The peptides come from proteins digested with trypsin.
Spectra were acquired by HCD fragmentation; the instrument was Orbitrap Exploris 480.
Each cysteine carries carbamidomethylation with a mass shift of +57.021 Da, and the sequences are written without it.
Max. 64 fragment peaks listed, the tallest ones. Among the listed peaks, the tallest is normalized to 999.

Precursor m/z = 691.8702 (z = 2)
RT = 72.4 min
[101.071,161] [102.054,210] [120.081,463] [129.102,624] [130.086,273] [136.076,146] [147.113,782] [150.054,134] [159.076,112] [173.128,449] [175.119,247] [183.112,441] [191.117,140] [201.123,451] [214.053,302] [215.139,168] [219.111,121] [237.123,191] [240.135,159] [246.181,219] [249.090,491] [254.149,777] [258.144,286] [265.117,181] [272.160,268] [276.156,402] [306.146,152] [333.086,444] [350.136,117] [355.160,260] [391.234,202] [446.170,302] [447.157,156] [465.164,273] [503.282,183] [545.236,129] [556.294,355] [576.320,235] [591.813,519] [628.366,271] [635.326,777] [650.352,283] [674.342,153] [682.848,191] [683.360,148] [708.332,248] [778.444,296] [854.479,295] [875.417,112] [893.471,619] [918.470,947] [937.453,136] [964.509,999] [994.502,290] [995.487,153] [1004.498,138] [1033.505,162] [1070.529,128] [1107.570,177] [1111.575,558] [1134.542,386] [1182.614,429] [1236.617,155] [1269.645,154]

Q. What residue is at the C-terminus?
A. K = lysine.

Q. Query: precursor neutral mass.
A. 1381.726 Da, the result of (m/z minus 1.00728) times 2.

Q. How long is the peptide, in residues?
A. Peptide length = 12 residues.

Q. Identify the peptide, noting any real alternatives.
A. LSAFADKFNIEK
Confidence in the match: 99%

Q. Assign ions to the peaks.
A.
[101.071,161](?) [102.054,210](immonium E) [120.081,463](immonium F) [129.102,624](y1-H2O) [130.086,273](y1-NH3) [136.076,146](?) [147.113,782](y1) [150.054,134](?) [159.076,112](internal SA) [173.128,449](a2) [175.119,247](?) [183.112,441](b2-H2O) [191.117,140](internal AF-CO) [201.123,451](b2) [214.053,302](?) [215.139,168](?) [219.111,121](internal AF) [237.123,191](?) [240.135,159](?) [246.181,219](?) [249.090,491](?) [254.149,777](b3-H2O) [258.144,286](y2-H2O) [265.117,181](?) [272.160,268](b3) [276.156,402](y2) [306.146,152](internal SAF) [333.086,444](?) [350.136,117](?) [355.160,260](?) [391.234,202](?) [446.170,302](?) [447.157,156](?) [465.164,273](?) [503.282,183](y4) [545.236,129](?) [556.294,355](y9^2) [576.320,235](?) [591.813,519](y10^2) [628.366,271](?) [635.326,777](y11^2) [650.352,283](y5) [674.342,153](?) [682.848,191](?) [683.360,148](parent-NH3^2) [708.332,248](?) [778.444,296](y6) [854.479,295](?) [875.417,112](?) [893.471,619](y7) [918.470,947](?) [937.453,136](?) [964.509,999](y8) [994.502,290](b9) [995.487,153](?) [1004.498,138](?) [1033.505,162](?) [1070.529,128](?) [1107.570,177](?) [1111.575,558](y9) [1134.542,386](?) [1182.614,429](y10) [1236.617,155](b11) [1269.645,154](y11)